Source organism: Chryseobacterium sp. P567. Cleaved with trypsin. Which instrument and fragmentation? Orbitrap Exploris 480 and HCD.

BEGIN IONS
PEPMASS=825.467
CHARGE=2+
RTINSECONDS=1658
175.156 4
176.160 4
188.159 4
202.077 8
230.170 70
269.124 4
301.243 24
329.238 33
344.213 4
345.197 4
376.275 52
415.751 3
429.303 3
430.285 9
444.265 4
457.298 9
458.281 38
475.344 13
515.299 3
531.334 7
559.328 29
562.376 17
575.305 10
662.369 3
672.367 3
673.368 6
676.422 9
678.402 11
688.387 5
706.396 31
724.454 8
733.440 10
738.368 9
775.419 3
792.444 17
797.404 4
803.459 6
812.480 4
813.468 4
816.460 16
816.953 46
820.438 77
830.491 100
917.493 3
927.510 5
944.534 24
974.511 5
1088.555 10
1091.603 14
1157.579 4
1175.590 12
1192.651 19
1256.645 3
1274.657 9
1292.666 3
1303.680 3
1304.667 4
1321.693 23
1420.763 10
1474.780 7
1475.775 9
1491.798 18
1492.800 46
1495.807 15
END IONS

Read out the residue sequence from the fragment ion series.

At charge 2+, a precursor m/z of 825.467 gives a neutral mass of 1648.919 Da.

y series, C-terminal residue first, counted from water plus a proton (19.018):
y1 376.275: +357.257 = K(+229.16)
y2 475.344: +99.069 = V
y3 562.376: +87.032 = S
y4 676.422: +114.046 = N
y5 733.440: +57.018 = G
y6 830.491: +97.051 = P
y7 944.534: +114.043 = N
y8 1091.603: +147.069 = F
y9 1192.651: +101.048 = T
y10 1321.693: +129.042 = E
Gap from the last y ion to MH+: 328.23 = V with the terminal +229.16

Stepping through the b ions from the N-terminus, beginning from a proton (1.007):
b1 329.238: +328.231 = V with the terminal +229.16
b2 458.281: +129.043 = E
b3 559.328: +101.047 = T
b4 706.396: +147.068 = F
b5 820.438: +114.042 = N
b6 917.493: +97.055 = P
b7 974.511: +57.018 = G
b8 1088.555: +114.044 = N
b9 1175.590: +87.035 = S
b10 1274.657: +99.067 = V
MH+ minus water minus the last b ion: 357.26 = K(+229.16)

The peptide matched here is (tmt)-VETFNPGNSVK(tmt); its mass is calculated as 1648.919 Da.

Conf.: very high, 99%
Fragment matches: 230.17 is intact tag, 269.12 is internal-NPG, 301.24 is a1, 329.24 is b1, 376.28 is y1, 415.75 is y6++, 430.29 is a2, 458.28 is b2, 475.34 is y2, 531.33 is a3, 559.33 is b3, 562.38 is y3, 676.42 is y4, 678.40 is a4, 688.39 is b4-H2O, 706.40 is b4, 733.44 is y5, 792.44 is a5, 812.48 is y6-H2O, 813.47 is y6-NH3, 816.46 is precursor-H2O++, 816.95 is precursor-NH3++, 820.44 is b5, 830.49 is y6, 917.49 is b6, 927.51 is y7-NH3, 944.53 is y7, 974.51 is b7, 1088.56 is b8, 1091.60 is y8, 1157.58 is b9-H2O, 1175.59 is b9, 1192.65 is y9, 1256.65 is b10-H2O, 1274.66 is b10, 1303.68 is y10-H2O, 1304.67 is y10-NH3, 1321.69 is y10